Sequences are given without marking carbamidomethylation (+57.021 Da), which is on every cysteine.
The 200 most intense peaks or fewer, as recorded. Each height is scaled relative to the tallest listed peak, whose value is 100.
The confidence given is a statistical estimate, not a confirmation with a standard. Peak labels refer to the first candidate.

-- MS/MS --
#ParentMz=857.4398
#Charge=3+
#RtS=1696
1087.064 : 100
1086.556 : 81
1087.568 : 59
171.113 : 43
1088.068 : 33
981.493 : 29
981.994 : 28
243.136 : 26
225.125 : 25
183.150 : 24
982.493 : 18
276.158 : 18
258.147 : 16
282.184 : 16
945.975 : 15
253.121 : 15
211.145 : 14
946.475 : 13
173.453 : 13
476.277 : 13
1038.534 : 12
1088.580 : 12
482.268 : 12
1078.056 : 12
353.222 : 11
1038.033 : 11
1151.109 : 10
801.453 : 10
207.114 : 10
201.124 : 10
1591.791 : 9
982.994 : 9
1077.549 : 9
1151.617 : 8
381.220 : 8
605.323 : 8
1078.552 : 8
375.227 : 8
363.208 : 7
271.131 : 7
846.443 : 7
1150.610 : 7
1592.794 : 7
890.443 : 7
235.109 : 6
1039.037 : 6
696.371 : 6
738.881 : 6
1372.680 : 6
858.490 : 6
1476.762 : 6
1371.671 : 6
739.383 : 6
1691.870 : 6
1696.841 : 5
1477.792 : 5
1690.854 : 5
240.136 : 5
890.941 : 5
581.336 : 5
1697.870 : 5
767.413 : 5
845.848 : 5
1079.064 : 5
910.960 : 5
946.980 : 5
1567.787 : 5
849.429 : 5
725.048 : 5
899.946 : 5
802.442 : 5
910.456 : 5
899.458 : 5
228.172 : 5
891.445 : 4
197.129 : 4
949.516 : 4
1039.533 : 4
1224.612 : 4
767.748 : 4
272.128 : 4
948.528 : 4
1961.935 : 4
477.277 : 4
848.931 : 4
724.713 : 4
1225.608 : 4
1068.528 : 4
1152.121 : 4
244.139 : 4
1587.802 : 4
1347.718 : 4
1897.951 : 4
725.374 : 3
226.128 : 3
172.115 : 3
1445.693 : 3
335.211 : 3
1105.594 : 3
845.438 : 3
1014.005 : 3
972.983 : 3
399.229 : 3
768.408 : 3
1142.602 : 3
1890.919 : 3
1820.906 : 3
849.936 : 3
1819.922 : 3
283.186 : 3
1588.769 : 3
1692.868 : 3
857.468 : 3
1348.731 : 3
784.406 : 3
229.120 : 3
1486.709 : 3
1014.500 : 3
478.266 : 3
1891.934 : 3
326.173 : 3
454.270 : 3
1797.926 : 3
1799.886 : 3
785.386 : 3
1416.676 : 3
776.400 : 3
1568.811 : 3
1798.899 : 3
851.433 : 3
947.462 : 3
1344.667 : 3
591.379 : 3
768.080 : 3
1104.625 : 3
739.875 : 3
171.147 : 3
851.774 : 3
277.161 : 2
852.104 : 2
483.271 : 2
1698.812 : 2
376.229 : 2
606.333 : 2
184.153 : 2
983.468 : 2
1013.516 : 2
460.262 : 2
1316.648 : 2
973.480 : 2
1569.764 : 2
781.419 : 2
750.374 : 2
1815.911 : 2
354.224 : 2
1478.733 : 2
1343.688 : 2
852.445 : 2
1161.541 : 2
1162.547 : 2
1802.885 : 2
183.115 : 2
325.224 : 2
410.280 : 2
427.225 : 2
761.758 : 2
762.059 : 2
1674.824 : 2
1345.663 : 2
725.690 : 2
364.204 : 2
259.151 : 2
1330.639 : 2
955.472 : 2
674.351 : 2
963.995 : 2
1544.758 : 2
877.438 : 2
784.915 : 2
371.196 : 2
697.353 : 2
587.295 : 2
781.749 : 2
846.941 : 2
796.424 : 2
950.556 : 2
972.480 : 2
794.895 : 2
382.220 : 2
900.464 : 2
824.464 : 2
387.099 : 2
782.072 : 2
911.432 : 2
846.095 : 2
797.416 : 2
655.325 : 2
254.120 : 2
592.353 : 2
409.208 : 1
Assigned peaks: 183.115: int(TV-18) | 183.150: int(PI-28) | 184.153: int(PI-28) isotope | 197.129: int(PV) | 201.124: int(TV) | 211.145: int(PI) | 228.172: int(VK) | 229.120: int(EV) | 240.136: b4-17(2+) | 243.136: a2 | 244.139: a2 isotope | 253.121: b2-18 | 258.147: y2-18 | 259.151: y2-18 isotope | 271.131: b2 | 272.128: int(AAE) | 276.158: y2 | 277.161: y2 isotope | 282.184: int(PIA) | 283.186: int(PIA) isotope | 326.173: int(PVE) | 353.222: int(PIAA) | 354.224: int(PIAA) isotope | 371.196: int(AAEV) | 375.227: y3 | 376.229: y3 isotope | 381.220: b3-18 | 382.220: b3-18 isotope | 399.229: b3 | 410.280: int(KPIA) | 427.225: int(PVET) | 476.277: y4 | 477.277: y4 isotope | 478.266: b4-18 | 482.268: int(PIAAE) | 483.271: int(PIAAE) isotope | 581.336: int(PIAAEV) | 592.353: b5-17 | 605.323: y5 | 674.351: y11(2+) | 724.713: y19(3+) | 725.048: y19(3+) isotope | 738.881: y12(2+) | 739.383: y12(2+) isotope | 767.413: y20(3+) | 767.748: y20(3+) isotope | 768.080: y20(3+) 2nd isotope | 768.408: y20(3+) 3rd isotope | 784.406: y7-17 | 801.453: y7 | 851.433: p-18(3+) | 851.774: p-18(3+) isotope | 852.104: p-18(3+) 2nd isotope | 852.445: p-18(3+) 3rd isotope | 910.456: y15(2+) | 910.960: y15(2+) isotope | 945.975: y16(2+) | 946.475: y16(2+) isotope | 946.980: y16(2+) 2nd isotope | 948.528: y8 | 972.480: y17-18(2+) | 972.983: y17-17(2+) | 973.480: y17-17(2+) isotope | 981.493: y17(2+) | 981.994: y17(2+) isotope | 982.493: y17(2+) 2nd isotope | 982.994: y17(2+) 3rd isotope | 1038.033: y18(2+) | 1038.534: y18(2+) isotope | 1039.037: y18(2+) 2nd isotope | 1039.533: y18(2+) 3rd isotope | 1077.549: b10-17 | 1078.552: b10-17 isotope | 1086.556: y19(2+) | 1087.064: y19(2+) isotope | 1087.568: y19(2+) 2nd isotope | 1088.068: y19(2+) 3rd isotope | 1104.625: y9 | 1150.610: y20(2+) | 1151.109: y20(2+) isotope | 1151.617: y20(2+) 2nd isotope | 1152.121: y20(2+) 3rd isotope | 1347.718: y11 | 1348.731: y11 isotope | 1476.762: y12 | 1591.791: y13 | 1592.794: y13 isotope | 1690.854: y14 | 1691.870: y14 isotope | 1692.868: y14 2nd isotope | 1802.885: y15-17 | 1819.922: y15 | 1890.919: y16 | 1891.934: y16 isotope | 1961.935: y17
Ranked matches:
  (ac)-EVKPIAAEVDENERFPVETVEK	0.75
Measured neutral mass: 2569.298 Da

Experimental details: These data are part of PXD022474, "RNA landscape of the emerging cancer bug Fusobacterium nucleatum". Species sampled: Fusobacterium nucleatum subsp. nucleatum ATCC 23726. Recorded for this sample: strain: ATCC 23726. The protein sample was treated with trypsin for digestion. Instrument = Orbitrap Fusion; fragmentation = HCD.